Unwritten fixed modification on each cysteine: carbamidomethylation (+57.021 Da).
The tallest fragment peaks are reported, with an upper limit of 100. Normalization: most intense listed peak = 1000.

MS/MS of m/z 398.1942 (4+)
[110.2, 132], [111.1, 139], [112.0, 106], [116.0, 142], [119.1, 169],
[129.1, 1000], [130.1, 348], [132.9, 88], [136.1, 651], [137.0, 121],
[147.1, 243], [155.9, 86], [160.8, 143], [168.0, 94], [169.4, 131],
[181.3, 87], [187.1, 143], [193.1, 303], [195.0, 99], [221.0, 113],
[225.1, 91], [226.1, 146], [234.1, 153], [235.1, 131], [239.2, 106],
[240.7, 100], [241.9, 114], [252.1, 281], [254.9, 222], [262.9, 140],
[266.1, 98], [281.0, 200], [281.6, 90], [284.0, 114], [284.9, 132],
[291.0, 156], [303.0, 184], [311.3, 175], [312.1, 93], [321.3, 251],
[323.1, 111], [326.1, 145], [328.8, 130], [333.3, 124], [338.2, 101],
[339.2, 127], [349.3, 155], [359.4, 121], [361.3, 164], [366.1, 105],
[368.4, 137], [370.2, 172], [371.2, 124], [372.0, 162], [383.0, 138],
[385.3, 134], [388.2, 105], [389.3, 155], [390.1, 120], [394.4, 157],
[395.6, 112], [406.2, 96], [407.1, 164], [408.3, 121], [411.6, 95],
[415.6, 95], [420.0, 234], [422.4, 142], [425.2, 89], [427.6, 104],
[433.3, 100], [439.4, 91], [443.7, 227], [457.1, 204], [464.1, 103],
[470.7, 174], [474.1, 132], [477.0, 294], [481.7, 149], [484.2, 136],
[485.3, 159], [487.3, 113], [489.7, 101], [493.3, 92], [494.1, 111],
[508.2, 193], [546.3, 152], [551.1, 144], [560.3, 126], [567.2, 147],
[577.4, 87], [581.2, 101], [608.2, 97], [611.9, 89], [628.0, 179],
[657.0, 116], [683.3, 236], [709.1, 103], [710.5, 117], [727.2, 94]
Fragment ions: 147.1: y1, 567.2: y5, 389.3: y7++, 129.1: b2 or y1-H2O, 110.2: immonium H
Peptide matches:
#1 GAWGGCHSPLPPEPK [95%]
Modified residues: only the fixed ones; Molecular formula: C71H104N20O20S; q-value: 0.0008; From protein: Protein O-mannosyl-transferase TMTC1 (TMTC1, Q8IUR5); Protein positions: 283-297; Species: Homo sapiens; Stretches of unproven order: G1-S8, P9-L10, P11-P14

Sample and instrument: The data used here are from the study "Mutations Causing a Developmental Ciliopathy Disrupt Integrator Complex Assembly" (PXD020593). Species in the dataset: Drosophila melanogaster and Homo sapiens. The sample: strain: S2. Proteins were cut into peptides with trypsin. For these measurements the instrument was Orbitrap Fusion. Fragments were measured at unit resolution, so match them within 0.5 m/z.